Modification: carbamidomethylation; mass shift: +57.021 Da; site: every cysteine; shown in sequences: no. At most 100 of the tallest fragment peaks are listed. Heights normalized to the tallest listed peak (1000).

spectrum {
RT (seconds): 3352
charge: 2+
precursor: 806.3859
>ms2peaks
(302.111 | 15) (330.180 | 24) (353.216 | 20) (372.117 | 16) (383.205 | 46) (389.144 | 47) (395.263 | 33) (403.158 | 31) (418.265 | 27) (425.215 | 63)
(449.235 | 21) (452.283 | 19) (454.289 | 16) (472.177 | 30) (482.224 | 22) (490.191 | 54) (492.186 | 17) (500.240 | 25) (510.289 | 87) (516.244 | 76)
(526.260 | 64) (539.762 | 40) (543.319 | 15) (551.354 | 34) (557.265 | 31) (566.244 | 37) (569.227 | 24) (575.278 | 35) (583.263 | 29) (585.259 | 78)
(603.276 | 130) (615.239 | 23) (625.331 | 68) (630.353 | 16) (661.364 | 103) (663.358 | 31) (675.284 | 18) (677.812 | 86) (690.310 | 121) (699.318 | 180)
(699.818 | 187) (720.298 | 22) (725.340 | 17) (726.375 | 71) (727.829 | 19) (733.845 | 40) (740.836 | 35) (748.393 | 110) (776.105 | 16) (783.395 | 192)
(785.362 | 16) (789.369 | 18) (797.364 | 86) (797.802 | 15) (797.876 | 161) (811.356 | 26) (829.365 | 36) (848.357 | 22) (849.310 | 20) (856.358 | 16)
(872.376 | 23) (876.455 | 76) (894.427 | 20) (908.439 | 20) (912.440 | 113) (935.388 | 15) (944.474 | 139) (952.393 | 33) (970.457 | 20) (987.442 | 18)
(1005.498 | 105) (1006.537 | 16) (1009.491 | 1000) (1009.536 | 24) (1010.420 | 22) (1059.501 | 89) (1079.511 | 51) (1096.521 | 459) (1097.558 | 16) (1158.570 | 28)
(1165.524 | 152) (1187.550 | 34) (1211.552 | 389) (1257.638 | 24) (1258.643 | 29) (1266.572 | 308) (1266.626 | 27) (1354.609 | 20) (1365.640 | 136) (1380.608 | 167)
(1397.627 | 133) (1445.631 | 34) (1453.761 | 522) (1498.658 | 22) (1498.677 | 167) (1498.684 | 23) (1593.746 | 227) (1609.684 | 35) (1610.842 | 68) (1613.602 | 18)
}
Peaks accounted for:
internal-WD 302.11
b3-H2O 383.21
internal-WDS 389.14
internal-TWD 403.16
y3 425.22
internal-TWDS 490.19
b4 516.24
y4 526.26
y10-H2O++ 539.76
a5 575.28
b5-H2O 585.26
b5 603.28
y5 625.33
y12-H2O++ 690.31
y12++ 699.32
y12++ isotope 699.82
y6 726.38
y13-H2O++ 740.84
y7 783.40
precursor-NH3++ 797.88
b7-H2O 811.36
b7 829.37
y8-H2O 894.43
y8 912.44
b9 987.44
y9 1009.49
y10 1096.52
b11 1187.55
y11 1211.55
y12-NH3 1380.61
y12 1397.63
y13 1498.68
Possible sequences:
1. ITWDSPEGTVTSYR, confident
Modified residues: none; Formula: C71H106N18O25; Calculated monoisotopic mass: 1610.7577 Da; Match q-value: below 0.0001; Residues whose order the peaks leave open: S12-R14
Probably co-isolated: FTVTCEQSGWTGIK, charge 2, m/z 807.38; its peaks: y4 418.27, b4 449.24, y6 661.36, y7 748.39, y8 876.46, y9 1005.50, b9 1010.42, y10 1165.52, y11 1266.57, y12 1365.64

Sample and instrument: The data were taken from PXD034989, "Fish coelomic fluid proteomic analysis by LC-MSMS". Digestion: trypsin. Instrument for these spectra: timsTOF Pro.